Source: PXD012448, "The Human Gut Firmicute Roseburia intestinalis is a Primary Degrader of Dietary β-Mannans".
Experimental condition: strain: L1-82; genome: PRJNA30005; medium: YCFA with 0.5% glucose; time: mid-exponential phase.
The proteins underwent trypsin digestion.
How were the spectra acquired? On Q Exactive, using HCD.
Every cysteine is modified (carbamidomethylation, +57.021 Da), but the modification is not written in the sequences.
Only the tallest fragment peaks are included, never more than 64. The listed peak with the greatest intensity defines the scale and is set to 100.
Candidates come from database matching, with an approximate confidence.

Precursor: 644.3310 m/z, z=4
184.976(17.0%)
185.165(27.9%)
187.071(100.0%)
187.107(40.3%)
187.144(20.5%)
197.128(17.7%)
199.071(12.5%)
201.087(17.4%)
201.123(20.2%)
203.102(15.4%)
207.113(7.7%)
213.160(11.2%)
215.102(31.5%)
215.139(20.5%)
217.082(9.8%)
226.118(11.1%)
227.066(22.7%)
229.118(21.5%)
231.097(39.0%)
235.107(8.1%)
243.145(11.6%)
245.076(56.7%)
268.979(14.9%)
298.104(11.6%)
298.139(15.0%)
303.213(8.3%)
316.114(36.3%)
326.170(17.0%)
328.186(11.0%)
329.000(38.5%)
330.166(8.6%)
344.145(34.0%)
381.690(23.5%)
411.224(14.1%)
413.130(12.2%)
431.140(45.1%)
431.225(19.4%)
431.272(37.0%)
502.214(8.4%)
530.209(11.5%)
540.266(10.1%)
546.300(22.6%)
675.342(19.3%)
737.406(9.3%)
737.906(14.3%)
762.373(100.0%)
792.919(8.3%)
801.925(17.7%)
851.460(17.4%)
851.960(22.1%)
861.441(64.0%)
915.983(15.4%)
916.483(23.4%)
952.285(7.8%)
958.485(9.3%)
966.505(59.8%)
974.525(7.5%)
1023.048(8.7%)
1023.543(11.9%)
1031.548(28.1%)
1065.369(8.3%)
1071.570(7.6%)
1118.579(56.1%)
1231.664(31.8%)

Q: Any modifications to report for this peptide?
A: No modifications to list.

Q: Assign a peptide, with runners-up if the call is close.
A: DAEDVITEVENKLSGIVSEDQKR
Est. probability: 0.99

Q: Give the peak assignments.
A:
762.373  y(6)
187.071  b(2)
861.441  y(7)
966.505  y(17)²⁺
245.076  int ED
1118.579  y(10)
431.140  b(4)
187.107  int VS
231.097  int TE
431.272  y(3)
316.114  b(3)
344.145  int EDV
1231.664  y(11)
215.102  int DV
1031.548  y(9)
185.165  int VI-CO
381.690  y(6)²⁺
916.483  y(16)²⁺ iso1
227.066  int ED-H2O
546.300  y(4)
851.960  y(15)²⁺ iso1
229.118  int EV
215.139  int IT
187.144  int IT-CO
201.123  int LS
431.225  y(7)²⁺
675.342  y(5)
197.128  int IT-H2O
801.925  y(14)²⁺
201.087  int AE
851.460  y(15)²⁺
915.983  y(16)²⁺
203.102  int TE-CO
737.906  y(13)²⁺ iso1
411.224  y(11)³⁺
199.071  int SE-H2O
413.130  b(4)-H2O
1023.543  y(18)²⁺ iso1
243.145  int NK
298.104  b(3)-H2O
530.209  b(5)
213.160  int VI
328.186  int DVI
217.082  int SE
737.406  y(13)²⁺
1023.048  y(18)²⁺
330.166  int TEV
502.214  a(5)
303.213  y(2)
792.919  y(14)-H2O²⁺
974.525  y(8)

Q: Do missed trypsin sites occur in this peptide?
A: The count is 2, after K12 and K22.

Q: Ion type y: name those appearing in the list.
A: y2, y3, y4, y5, y6, y7, y8, y9, y10, y11, y13, y14, y15, y16, y17 and y18.

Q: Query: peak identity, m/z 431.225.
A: Assignment for m/z 431.225: y(7)²⁺, i.e. the last 7 residues (VSEDQKR), charge 2+.

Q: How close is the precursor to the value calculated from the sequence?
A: Calculation gives m/z 644.3278, hence an error of +5.0 ppm.